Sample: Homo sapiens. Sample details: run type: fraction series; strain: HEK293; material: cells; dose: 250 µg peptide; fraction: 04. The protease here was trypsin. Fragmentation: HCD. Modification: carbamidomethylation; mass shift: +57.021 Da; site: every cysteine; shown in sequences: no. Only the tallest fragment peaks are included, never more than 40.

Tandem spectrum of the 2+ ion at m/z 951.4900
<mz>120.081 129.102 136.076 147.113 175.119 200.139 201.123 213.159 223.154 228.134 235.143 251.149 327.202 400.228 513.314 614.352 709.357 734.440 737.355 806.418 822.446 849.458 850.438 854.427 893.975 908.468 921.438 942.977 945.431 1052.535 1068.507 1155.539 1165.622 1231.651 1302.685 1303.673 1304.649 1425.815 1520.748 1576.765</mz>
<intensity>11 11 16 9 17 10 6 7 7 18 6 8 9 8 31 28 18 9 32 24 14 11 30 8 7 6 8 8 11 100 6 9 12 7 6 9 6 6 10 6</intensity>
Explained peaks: y1 175.119, y3 400.228, y4 513.314, y7 854.427, y9 1052.535, y10 1165.622, y11 1302.685, y12 2+ 709.357, b2 228.134, b3 327.202, b7 737.355, b8 850.438, a2 200.139, a8 822.446, p-NH3 2+ 942.977, internal VT 201.123, internal LV 213.159, internal HI-CO 223.154, internal HI 251.149
Best candidate: NLVTGDHIPTPQ[Deamidated]DLPQR
P(correct): 99%
PTMs: deamidation on Q12
Intensity explained: 62%
Protein: Alpha-endosulfine (ENSA, O43768)
Position in protein: 90-106
Measured neutral mass: 1900.965 Da
Order not shown by the fragments: N1-L2, T4-G5, P9-T10, P11-D13, P15-Q16